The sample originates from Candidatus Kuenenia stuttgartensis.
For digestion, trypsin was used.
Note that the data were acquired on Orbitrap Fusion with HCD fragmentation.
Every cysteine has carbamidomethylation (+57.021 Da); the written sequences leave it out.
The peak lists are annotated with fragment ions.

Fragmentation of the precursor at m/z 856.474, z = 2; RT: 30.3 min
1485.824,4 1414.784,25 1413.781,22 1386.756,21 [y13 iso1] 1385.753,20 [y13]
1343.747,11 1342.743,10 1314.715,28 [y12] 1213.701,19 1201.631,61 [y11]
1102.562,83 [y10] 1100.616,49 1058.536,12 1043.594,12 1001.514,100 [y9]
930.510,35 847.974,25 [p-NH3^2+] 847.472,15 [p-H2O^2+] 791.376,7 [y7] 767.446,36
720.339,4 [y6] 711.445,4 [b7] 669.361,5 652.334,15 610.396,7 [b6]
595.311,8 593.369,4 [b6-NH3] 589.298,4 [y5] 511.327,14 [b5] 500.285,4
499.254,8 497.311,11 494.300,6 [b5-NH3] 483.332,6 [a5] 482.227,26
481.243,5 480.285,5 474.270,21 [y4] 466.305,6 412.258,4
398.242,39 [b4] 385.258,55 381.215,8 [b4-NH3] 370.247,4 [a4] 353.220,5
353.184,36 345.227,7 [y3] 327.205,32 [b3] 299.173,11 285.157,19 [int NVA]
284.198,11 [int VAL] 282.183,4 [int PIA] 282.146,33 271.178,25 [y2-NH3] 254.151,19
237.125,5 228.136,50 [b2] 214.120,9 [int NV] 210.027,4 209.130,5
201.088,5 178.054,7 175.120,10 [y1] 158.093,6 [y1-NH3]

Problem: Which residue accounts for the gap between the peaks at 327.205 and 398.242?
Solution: The gap amounts to 71.037; the matching residue is alanine (A) at residue mass 71.037.

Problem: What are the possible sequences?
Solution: INVALVTPIAMDEGLR - 0.99

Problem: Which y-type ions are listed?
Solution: y1, y3, y4, y5, y6, y7, y9, y10, y11, y12 and y13.